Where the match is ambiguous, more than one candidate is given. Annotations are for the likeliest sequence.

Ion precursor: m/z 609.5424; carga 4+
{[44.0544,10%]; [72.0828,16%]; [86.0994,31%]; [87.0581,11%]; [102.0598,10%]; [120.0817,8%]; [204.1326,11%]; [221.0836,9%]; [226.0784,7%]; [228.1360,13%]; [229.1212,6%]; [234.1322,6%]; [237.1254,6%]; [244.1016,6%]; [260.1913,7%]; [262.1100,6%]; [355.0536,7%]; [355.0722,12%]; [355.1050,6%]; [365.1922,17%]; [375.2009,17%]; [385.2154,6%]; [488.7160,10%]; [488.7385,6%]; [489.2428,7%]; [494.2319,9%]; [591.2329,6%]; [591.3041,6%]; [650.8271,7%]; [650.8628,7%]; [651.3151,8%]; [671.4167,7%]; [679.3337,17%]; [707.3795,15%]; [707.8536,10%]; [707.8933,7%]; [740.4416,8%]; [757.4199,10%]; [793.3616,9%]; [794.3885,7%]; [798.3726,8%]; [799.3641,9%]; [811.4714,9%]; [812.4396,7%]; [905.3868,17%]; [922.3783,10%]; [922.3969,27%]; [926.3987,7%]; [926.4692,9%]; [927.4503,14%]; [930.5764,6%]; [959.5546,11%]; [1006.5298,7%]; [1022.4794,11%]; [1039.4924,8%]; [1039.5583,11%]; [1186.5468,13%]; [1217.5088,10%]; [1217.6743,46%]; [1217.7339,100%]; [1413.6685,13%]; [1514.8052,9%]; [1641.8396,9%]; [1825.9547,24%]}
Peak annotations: 204.1326 is y2 +GK, 798.3726 is y7, 926.3987 is y8 +Q, 1039.4924 is y9 +L, 1186.5468 is y10 +F, 651.3151 is y11²⁺ +D, 707.8536 is y12²⁺ +I, 237.1254 is b2 +VH, 365.1922 is b3 +Q, 494.2319 is b4 +E, 679.3337 is b6 +NA, 793.3616 is b7 +N, 922.3969 is b8 +E, 1022.4794 is y9-NH3, 591.2329 is b5-NH3, 905.3868 is b8-NH3, 72.0828 is immonium V, 120.0817 is immonium F
Interpretation: VHQENANEVIDFLQNDDHIGK [95%]
Monoisotopic mass: 2434.1513 Da
Precursor mass error: -4.4 ppm

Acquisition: Sample conditions: organism: Lactobacillus reuteri; strain: ATCC 23272; material: cell pellet; time: 60 h growth; medium: MRS broth, anaerobic. Peptides were generated by digestion with trypsin. Note that the instrument was TripleTOF 5600.